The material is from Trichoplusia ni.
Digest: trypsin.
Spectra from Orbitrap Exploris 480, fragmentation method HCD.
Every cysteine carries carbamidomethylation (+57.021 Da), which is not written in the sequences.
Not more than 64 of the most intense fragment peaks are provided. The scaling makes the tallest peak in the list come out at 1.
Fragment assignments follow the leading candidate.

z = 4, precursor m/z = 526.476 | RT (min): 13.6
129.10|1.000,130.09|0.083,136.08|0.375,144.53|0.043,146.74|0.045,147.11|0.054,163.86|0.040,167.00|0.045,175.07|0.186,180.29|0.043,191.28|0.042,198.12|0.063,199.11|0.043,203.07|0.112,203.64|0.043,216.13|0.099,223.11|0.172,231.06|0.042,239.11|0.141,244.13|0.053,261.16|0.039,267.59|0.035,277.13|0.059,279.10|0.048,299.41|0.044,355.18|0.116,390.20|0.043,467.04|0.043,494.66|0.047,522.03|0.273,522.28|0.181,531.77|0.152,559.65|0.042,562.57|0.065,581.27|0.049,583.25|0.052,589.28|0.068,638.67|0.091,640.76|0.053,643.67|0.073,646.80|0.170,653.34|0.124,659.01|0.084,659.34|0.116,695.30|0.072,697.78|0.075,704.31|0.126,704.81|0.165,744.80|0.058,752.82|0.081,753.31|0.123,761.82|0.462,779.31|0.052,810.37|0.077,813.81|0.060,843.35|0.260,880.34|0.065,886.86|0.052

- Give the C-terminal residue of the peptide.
  The residue is lysine (K).

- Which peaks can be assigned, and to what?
  147.11 -> y1; 261.16 -> y2; 390.20 -> y3; 531.77 -> y9++; 589.28 -> y10++; 646.80 -> y11++; 704.31 -> y12++; 761.82 -> y13++; 843.35 -> y14++; 562.57 -> y14+++; 216.13 -> b2; 129.10 -> y1-H2O; 130.09 -> y1-NH3; 244.13 -> y2-NH3; 695.30 -> y12-H2O++; 752.82 -> y13-H2O++; 753.31 -> y13-NH3++; 198.12 -> b2-H2O; 199.11 -> b2-NH3; 136.08 -> imm. Y; 704.81 -> y12++ iso1

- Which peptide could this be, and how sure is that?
  SKDSYDDDDTGRSRDENK
Posterior probability: 99%
Lower-ranked matches: -